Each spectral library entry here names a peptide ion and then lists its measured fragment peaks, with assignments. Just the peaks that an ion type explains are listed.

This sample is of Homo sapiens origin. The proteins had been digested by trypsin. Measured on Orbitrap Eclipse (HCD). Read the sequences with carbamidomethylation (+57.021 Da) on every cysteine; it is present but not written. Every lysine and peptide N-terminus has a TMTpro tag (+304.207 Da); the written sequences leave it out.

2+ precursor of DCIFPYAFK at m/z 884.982
(120.080,36) <Imm-F>
(305.213,77) <intact tag>
(420.240,38) <b1>
(451.318,100) <y1>
(580.269,39) <b2>
(598.385,24) <y2>
(665.362,23) <a3>
(669.422,25) <y3>
(693.352,27) <b3>
(812.423,16) <a4>
(840.420,30) <b4>
(929.541,25) <y5>
Assignment confidence: very strong